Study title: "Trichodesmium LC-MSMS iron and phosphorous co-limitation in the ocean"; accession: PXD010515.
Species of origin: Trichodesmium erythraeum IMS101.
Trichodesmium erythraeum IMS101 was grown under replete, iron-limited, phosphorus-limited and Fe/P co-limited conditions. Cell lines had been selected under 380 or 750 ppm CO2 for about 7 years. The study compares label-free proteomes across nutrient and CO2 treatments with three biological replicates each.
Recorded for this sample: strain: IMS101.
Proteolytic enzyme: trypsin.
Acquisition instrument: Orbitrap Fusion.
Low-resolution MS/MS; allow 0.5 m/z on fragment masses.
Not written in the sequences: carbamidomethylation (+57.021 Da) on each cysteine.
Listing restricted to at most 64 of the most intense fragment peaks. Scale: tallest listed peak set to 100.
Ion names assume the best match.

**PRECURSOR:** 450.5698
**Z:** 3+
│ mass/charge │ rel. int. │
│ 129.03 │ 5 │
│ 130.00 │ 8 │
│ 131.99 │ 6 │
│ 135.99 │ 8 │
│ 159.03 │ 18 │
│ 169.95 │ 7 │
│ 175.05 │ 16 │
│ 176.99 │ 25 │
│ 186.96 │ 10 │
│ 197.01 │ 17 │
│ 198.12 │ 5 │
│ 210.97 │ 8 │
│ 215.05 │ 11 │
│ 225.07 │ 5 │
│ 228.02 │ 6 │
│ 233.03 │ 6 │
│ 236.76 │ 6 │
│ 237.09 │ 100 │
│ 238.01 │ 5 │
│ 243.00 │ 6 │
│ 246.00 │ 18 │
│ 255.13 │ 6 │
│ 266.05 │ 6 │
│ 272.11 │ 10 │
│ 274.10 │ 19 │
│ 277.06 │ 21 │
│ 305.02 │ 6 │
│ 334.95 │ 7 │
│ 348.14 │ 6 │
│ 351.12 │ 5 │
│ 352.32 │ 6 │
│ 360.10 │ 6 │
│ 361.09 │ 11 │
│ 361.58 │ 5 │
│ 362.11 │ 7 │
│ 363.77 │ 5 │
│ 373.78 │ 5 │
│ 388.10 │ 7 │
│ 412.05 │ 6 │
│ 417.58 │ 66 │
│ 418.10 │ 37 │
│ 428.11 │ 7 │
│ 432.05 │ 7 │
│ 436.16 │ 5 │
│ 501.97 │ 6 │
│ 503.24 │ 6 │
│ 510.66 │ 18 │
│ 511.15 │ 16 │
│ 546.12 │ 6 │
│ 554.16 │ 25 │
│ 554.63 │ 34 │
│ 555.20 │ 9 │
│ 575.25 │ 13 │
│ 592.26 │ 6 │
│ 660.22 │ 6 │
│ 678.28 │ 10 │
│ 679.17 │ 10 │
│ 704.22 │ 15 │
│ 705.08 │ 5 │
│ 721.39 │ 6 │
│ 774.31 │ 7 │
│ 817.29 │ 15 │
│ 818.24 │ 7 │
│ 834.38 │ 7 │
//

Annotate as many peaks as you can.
{"y1": 175.05, "y4": 592.26, "y5": 721.39, "y5^2": 361.09, "y6": 834.38, "y6^2": 417.58, "y7^2": 511.15, "y8^2": 554.63, "b2": 243.00, "y4-NH3": 575.25, "a2": 215.05, "immonium W": 159.03}

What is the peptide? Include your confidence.
ELSWLEFNRR
Conf.: 99%

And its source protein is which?
Polyphosphate kinase (ppk, Q116U7), residues 27 to 36.